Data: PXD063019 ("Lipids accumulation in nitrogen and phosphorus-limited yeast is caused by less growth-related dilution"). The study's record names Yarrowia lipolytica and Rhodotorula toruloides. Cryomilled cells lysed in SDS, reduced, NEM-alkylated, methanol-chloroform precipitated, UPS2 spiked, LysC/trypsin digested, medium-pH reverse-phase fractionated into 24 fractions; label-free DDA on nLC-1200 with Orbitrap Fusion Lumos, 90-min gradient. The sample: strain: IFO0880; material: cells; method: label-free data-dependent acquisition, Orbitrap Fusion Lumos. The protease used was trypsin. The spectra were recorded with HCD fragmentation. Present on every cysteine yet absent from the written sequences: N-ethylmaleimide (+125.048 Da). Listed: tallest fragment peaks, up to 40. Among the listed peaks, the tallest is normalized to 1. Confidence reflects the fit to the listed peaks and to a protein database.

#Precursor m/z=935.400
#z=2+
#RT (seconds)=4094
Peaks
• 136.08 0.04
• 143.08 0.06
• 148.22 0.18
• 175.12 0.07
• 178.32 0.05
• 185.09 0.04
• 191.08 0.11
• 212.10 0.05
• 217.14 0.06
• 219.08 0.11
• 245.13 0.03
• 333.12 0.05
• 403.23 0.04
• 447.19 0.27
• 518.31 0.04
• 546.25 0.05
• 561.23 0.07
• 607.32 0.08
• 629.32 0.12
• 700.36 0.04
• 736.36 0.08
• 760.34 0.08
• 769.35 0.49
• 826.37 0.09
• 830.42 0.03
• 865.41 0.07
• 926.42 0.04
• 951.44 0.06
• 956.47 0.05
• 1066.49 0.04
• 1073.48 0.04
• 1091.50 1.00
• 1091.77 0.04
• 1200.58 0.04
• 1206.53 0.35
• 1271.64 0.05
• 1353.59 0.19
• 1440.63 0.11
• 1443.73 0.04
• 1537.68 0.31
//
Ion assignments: y1 (175.12); y3 (403.23); y5 (607.32); y6 (736.36); y7 (865.41); y9 (1091.50); y9^2 (546.25); y10 (1206.53); y11 (1353.59); y12 (1440.63); y13 (1537.68); y13^2 (769.35); y14^2 (826.37); b2 (219.08); b3 (333.12); y9-H2O (1073.48); y13-H2O^2 (760.34); a2 (191.08); int(PS) (185.09); int(NP) (212.10); int(PSFD) (447.19)
Sequence: SMNPSFDPEEEGFLDR (prob. 0.99)
Share of listed intensity explained: 77% | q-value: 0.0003 | Precursor neutral mass: 1868.785 Da | Residues whose order the peaks leave open: S1-M2, P8-E9, G12-F13, L14-D15